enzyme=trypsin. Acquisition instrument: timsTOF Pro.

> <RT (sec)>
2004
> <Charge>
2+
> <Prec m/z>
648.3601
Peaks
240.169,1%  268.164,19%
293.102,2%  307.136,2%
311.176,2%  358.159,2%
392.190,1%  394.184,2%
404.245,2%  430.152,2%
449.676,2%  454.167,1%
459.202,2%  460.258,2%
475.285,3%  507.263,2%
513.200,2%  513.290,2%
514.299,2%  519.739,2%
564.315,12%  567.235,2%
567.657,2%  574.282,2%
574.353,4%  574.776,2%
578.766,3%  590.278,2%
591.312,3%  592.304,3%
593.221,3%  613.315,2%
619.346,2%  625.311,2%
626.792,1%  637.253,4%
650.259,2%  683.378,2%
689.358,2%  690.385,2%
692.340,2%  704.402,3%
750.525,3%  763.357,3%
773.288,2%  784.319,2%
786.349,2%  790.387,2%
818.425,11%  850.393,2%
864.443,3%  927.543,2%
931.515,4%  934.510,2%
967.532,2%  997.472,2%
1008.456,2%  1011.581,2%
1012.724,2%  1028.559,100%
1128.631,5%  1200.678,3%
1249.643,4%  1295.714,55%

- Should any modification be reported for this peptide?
  No modifications to list.

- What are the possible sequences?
  PAVPIEDVAGTVK [99%]

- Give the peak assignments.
  240.17	a3
268.16	b3
358.16	internal IED
404.25	y4
475.29	y5
564.32	y11 2+
574.35	y6
818.43	y8
931.52	y9
1028.56	y10
1295.71	prec

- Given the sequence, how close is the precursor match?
  With a calculated m/z of 648.3639, the error comes to -5.9 ppm.

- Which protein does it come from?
  Aldo/keto reductase family protein (CCNA_03097, A0A0H3CCD3), residues 134 to 146.

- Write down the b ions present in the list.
  b3.

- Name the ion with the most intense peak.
  Peak at m/z 1028.559, assigned y10: the last 10 residues (PIEDVAGTVK), charge 1+.